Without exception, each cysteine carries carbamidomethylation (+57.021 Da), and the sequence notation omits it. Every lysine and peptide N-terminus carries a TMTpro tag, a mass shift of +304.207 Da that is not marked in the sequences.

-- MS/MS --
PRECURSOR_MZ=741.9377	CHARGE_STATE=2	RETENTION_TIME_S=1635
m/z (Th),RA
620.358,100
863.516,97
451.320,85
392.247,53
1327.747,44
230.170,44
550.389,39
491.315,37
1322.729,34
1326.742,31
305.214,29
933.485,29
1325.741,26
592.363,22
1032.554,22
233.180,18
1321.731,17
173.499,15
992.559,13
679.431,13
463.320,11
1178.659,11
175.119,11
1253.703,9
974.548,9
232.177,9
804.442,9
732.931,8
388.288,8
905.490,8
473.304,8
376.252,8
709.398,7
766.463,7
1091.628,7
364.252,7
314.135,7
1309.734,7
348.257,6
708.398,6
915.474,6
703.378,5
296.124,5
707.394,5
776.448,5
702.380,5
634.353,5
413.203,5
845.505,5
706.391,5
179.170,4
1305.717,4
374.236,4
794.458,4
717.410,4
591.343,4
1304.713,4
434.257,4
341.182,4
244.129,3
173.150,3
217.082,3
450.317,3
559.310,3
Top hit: SVEPSEVK (confidence 0.99)
Calculated mass: 1481.8587 Da; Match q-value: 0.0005; Residues whose order the peaks leave open: none
Matched peaks:
mz,ion
217.082,internal SE
296.124,internal EPS-18
305.214,intact tag
314.135,internal EPS
364.252,a(1)
392.247,b(1)
413.203,internal VEPS
451.320,y(1)
463.320,a(2)
473.304,b(2)-18
491.315,b(2)
550.389,y(2)
592.363,a(3)
620.358,b(3)
679.431,y(3)
717.410,b(4)
732.931,parent-18^2
766.463,y(4)
776.448,a(5)
804.442,b(5)
845.505,y(5)-18
863.516,y(5)
905.490,a(6)
915.474,b(6)-18
933.485,b(6)
974.548,y(6)-18
992.559,y(6)
1032.554,b(7)
1091.628,y(7)

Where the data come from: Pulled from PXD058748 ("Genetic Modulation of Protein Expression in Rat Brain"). Taxonomy: Rattus norvegicus. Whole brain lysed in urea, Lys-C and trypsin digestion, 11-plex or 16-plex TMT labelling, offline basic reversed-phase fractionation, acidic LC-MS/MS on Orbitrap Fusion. Experimental condition: material: whole brain. Digestion of the proteins employed trypsin. The mass spectrometer used was Orbitrap Fusion, with HCD as the fragmentation method.